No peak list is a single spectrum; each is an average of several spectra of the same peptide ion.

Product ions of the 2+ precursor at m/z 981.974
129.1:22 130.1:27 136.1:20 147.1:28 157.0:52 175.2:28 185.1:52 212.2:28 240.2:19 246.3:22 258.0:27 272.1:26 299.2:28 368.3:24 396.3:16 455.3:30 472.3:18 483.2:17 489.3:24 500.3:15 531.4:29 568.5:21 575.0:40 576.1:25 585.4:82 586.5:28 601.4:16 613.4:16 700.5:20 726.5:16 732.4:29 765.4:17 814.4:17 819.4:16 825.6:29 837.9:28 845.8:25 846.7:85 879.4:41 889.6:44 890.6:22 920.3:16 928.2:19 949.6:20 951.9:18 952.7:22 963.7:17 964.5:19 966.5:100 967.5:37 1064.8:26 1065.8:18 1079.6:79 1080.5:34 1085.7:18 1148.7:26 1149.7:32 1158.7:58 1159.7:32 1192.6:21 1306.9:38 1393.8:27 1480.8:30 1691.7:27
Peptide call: SPSPNSSNLLSFNENEVK (0.99)
Mods: none
Monoisotopic mass: 1961.9330 Da
Share of listed intensity explained: 46%
Order not shown by the fragments: S1-P2, P4-N5, N13-E14, N15-E16
Annotated peaks:
- y1-H2O, 129.1
- y1-NH3, 130.1
- y1, 147.1
- a2, 157.0
- b2, 185.1
- y2, 246.3
- b3, 272.1
- a5, 455.3
- y4-NH3, 472.3
- b5, 483.2
- y4, 489.3
- y9-H2O++, 531.4
- y5-NH3, 601.4
- y6, 732.4
- y15++, 846.7
- y7, 879.4
- y8, 966.5
- y8 13C, 967.5
- y9, 1079.6
- y9 13C, 1080.5
- y10, 1192.6
- y11, 1306.9
- y12, 1393.8
- y13, 1480.8

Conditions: The biological material was derived from Zea mays. The fragmentation method was HCD. Fragments were measured at unit resolution, so match them within 0.5 m/z.